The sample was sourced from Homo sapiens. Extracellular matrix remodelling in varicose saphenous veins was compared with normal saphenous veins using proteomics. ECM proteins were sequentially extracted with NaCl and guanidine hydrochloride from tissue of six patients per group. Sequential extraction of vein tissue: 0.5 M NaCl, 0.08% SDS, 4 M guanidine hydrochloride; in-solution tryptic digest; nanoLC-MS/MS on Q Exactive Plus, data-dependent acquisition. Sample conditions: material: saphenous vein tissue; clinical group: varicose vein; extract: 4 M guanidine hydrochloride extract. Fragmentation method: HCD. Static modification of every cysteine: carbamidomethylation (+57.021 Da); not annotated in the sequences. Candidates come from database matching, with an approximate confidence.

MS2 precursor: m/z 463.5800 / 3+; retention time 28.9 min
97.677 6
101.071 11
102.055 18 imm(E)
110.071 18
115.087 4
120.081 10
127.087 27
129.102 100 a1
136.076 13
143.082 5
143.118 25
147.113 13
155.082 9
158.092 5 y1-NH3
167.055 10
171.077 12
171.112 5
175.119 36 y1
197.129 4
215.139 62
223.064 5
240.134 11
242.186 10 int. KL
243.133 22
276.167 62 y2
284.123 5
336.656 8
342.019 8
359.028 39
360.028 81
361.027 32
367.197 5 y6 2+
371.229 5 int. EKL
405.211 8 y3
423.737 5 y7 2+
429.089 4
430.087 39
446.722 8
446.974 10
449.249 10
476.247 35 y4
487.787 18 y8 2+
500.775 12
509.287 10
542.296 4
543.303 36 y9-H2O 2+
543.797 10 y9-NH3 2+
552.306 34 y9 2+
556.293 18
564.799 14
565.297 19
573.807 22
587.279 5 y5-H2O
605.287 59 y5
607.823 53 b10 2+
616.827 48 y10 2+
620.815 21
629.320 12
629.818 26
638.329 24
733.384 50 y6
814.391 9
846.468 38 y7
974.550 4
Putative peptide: [+43.0058]-LEEKLKEAETR
Confidence in the match: 0.90
Mods: carbamylation on the N-terminus
Share of listed intensity explained: 47%
Bond coverage: 10 of 10
Source protein: Tropomyosin beta chain (TPM2, P07951)
Organism: Homo sapiens
Residues whose order the peaks leave open: none